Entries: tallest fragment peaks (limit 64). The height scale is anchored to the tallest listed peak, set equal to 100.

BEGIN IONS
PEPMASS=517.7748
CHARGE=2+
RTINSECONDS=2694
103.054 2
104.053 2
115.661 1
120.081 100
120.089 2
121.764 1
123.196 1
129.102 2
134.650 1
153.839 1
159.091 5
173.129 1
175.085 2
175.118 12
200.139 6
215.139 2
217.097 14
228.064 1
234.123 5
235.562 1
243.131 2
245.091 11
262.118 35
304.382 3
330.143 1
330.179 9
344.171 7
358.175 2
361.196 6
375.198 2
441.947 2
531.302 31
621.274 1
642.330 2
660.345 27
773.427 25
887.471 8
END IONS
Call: FNIEGIWR (prob. 99%)
Formula: C49H71N13O12
Error: +0.5 ppm
Intensity explained: 83%
Backbone bonds with an ion: 6 of 7
Observed mass: 1033.535 Da
Order not fixed by the main ion series: G5-I6
Peak labels: 120.08 is imm F | 159.09 is imm W | 175.12 is y1 | 215.14 is int. IE-CO | 234.12 is a2 | 243.13 is int. IE | 245.09 is b2-NH3 | 262.12 is b2 | 344.17 is y2-NH3 | 358.18 is b3-NH3 | 361.20 is y2 | 375.20 is b3 | 531.30 is y4 | 642.33 is y5-H2O | 660.35 is y5 | 773.43 is y6 | 887.47 is y7

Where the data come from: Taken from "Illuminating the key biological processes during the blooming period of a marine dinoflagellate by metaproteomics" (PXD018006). Sample source (organism): Prorocentrum donghaiense. Conditions of this sample: material: cells (field phytoplankton); setting: coastal sea, dinoflagellate bloom area; extract: tryptic peptides, high-pH reversed-phase fraction. Peptides were produced with trypsin as the protease. MS2 spectra: HCD, acquired on Q Exactive HF.